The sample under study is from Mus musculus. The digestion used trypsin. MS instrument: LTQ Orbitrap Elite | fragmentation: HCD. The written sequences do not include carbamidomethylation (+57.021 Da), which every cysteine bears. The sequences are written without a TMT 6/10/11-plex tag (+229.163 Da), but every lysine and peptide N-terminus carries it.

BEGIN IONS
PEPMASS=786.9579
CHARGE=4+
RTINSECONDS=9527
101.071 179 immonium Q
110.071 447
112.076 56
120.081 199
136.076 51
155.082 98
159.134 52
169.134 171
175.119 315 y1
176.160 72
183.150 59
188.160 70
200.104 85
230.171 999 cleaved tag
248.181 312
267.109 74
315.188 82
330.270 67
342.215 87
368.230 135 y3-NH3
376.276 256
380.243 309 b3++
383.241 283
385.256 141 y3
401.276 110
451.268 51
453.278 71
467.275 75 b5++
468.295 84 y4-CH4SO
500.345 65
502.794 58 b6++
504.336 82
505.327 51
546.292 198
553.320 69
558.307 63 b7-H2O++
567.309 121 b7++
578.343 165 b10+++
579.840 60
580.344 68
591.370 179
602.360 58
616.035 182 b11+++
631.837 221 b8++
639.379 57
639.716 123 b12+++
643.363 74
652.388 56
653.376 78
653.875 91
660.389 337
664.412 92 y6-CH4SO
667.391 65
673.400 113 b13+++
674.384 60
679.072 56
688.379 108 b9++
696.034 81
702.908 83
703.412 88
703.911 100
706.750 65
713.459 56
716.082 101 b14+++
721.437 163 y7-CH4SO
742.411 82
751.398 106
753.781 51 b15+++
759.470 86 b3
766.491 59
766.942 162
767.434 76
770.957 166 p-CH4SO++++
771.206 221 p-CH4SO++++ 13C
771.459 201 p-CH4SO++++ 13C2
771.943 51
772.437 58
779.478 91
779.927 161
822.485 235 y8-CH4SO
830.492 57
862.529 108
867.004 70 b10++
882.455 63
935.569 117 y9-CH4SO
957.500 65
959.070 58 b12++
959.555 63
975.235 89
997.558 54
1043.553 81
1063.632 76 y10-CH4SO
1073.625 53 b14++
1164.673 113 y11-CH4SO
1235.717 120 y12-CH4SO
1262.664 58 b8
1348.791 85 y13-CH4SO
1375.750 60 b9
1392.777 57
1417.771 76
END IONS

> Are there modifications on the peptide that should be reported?
Yes: oxidation on M20.

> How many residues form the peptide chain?
23 residues.

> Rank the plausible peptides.
#1 KGDSSAEELKLATQLTGPVM(+15.99)PIR - secure, 99%

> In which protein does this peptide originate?
Large ribosomal subunit protein eL13 (Rpl13, P47963), residues 136 to 158.

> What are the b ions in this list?
b3, b5, b6, b7, b8, b9, b10, b11, b12, b13, b14 and b15.

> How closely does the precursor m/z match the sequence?
Calculated m/z 786.9531 implies an error of +6.1 ppm.

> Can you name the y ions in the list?
y1 and y3.